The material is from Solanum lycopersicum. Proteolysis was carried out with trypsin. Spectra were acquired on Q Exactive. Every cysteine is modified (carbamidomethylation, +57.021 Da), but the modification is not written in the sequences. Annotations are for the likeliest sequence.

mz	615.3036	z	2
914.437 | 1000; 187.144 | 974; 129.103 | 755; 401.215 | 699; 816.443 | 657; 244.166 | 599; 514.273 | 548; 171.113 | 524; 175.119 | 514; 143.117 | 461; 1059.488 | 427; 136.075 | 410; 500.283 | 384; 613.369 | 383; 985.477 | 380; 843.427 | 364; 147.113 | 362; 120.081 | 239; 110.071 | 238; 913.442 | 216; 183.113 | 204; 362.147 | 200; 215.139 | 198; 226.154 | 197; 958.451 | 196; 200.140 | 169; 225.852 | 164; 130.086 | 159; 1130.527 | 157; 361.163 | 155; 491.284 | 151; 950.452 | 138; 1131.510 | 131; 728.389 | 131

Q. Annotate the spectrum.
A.
y1 +R 175.12
y3 +PE 401.22
y4 +V 500.28
y5 +I 613.37
y6 +D 728.39
y7 +D 843.43
y8 +D 958.45
y9 +T 1059.49
y10 +A 1130.53
b2 +VA 171.11
a2 143.12
a3 244.17

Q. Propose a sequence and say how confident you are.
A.
1) VATDDDIVPER (prob. 99%)

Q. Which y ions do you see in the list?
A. y1, y3, y4, y5, y6, y7, y8, y9 and y10.

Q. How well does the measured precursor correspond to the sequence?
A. Calc. m/z 615.3040, error -0.7 ppm.